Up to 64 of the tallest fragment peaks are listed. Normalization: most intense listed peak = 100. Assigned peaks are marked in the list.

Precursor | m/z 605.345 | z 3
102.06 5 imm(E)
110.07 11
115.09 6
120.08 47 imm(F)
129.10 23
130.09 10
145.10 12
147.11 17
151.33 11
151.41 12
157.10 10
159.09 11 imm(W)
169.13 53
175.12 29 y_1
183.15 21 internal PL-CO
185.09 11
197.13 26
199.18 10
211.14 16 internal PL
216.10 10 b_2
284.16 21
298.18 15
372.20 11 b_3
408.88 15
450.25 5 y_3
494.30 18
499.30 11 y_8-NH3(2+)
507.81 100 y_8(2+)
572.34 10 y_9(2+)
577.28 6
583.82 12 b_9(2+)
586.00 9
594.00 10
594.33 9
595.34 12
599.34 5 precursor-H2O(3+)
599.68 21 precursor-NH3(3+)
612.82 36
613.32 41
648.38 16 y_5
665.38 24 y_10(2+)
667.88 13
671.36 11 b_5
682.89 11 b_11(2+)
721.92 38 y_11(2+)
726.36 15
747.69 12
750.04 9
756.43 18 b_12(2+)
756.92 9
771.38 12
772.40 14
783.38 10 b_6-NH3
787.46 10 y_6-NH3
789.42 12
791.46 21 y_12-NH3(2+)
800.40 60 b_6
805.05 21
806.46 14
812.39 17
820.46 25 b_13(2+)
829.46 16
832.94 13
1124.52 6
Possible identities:
- SQRLWEPLRVVFQR 0.99
Molecular formula: C83H132N26O20
Bonds covered: 9 of 13
Neutral mass: 1813.013 Da

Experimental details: Derived from Mus musculus. Experimental condition: strain: C57BL/10J; extract: SDS lysate, MED FASP LysC and trypsin digest. The proteins had been digested by trypsin. Acquisition details: instrument Q Exactive HF, fragmentation HCD.